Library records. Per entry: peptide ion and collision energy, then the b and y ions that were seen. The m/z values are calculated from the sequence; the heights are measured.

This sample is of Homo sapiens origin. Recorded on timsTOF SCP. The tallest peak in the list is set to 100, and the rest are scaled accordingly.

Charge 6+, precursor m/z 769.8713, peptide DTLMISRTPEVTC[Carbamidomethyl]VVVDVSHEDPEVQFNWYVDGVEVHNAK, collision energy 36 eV
217.082 (100) = b2 / 330.166 (90) = b3 / 332.193 (61) = y3 /
461.206 (47) = b4 / 469.252 (63) = y4 / 534.278 (63) = y10^2+ /
568.320 (24) = y5 / 574.291 (64) = b5 / 615.809 (29) = y11^2+ /
622.321 (70) = b11^2+ / 697.363 (19) = y6 / 853.453 (55) = y8 /
968.480 (34) = y9 / 1067.548 (31) = y10 / 1144.567 (24) = b10 /
1230.611 (29) = y11 / 1344.683 (26) = b12

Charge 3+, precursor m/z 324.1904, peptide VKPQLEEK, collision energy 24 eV
276.155 (78) = y2 / 405.198 (93) = y3 / 518.282 (61) = y4 /
646.341 (100) = y5 / 743.393 (37) = y6

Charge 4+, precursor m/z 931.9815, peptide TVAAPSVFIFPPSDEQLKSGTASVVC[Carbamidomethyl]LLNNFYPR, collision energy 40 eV
272.160 (61) = b3 / 272.172 (80) = y2 / 343.198 (100) = b4 /
435.235 (47) = y3 / 462.240 (82) = y7^2+ / 582.303 (29) = y4 /
626.351 (40) = b7 / 696.346 (83) = y5 / 810.389 (23) = y6 /
886.503 (30) = b9 / 923.473 (61) = y7 / 1033.572 (62) = b10 /
1036.539 (52) = b20^2+ / 1036.557 (38) = y8 / 1166.097 (85) = b23^2+ /
1196.588 (47) = y9 / 1420.208 (56) = y25^2+

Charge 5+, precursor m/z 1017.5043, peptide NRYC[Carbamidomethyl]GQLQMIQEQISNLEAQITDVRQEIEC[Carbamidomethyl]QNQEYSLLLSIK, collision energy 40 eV
347.229 (47) = y3 / 573.397 (48) = y5 / 576.258 (100) = b9^2+ /
594.245 (51) = b4 / 686.481 (52) = y6 / 773.513 (40) = y7 /
798.409 (38) = y13^2+ / 881.922 (38) = b14^2+ / 892.409 (38) = b7 /
936.576 (43) = y8 / 982.459 (68) = b16^2+ / 1039.001 (40) = b17^2+ /
1065.619 (27) = y9 / 1151.508 (39) = b9 / 1193.678 (49) = y10 /
1283.645 (38) = y21^2+

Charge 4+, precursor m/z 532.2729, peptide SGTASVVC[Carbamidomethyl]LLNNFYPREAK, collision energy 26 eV
503.246 (69) = b6 / 569.786 (94) = y9^2+ / 626.328 (68) = y10^2+ /
682.870 (100) = y11^2+ / 762.345 (60) = b8 / 762.885 (32) = y12^2+ /
875.429 (28) = b9